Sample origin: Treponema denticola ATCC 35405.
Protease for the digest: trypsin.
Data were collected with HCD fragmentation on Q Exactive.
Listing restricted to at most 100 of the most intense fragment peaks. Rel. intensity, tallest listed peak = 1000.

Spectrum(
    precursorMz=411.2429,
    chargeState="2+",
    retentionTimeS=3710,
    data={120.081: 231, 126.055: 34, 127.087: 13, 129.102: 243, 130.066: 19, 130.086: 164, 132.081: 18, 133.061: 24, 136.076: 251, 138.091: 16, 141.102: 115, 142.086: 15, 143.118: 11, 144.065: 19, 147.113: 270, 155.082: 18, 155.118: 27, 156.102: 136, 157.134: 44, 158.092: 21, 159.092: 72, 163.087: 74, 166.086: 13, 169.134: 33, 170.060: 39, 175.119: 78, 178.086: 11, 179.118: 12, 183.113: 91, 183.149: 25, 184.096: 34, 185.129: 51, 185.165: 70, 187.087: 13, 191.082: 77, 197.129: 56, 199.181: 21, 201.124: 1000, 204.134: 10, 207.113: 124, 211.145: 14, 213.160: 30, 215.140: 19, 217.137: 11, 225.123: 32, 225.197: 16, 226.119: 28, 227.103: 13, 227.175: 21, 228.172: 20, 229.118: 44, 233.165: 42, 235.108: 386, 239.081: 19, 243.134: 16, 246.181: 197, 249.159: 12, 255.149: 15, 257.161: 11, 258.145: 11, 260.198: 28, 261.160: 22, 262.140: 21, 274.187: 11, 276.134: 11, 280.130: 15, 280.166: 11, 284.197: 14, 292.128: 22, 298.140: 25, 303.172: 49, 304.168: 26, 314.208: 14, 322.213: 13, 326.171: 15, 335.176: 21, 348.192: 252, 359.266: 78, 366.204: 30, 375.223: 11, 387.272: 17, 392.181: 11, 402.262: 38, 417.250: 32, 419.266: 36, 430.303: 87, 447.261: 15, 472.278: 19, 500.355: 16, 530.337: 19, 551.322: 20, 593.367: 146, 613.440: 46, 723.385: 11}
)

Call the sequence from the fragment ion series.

Precursor at m/z 411.2429 and 2+, hence neutral mass 820.471 Da.

The y series goes from the C-terminus, and its starting value is water plus a proton (19.018):
y1 147.113: +128.095 = K
y2 246.181: +99.068 = V
y3 359.266: +113.085 = L/I
y4 430.303: +71.037 = A
y5 593.367: +163.064 = Y
Last y -> MH+ (whole peptide): 228.11 = perhaps D + L/I, or E + V, or M + P (order unknown)

b series, N-terminal end first, starting from the mass of a proton (1.007):
b2 229.118: +228.111 = perhaps D + L/I, or E + V, or M + P (order unknown)
b3 392.181: +163.063 = Y

Partial sequence: <gap 228.111>YALVK. L = Leu or Ile.

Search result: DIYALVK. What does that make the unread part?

DI accounts for the 228.111 gap (calc. 228.111).
Calculated mass 820.469 Da; observed 820.471 Da.

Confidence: fairly high
Assigned peaks: 129.102 is y1-H2O; 130.086 is y1-NH3; 136.076 is Imm-Y; 147.113 is y1; 201.124 is a2; 228.172 is y2-H2O; 229.118 is b2; 246.181 is y2; 284.197 is internal ALV; 348.192 is internal IYA; 359.266 is y3; 392.181 is b3; 430.303 is y4; 447.261 is internal YALV; 593.367 is y5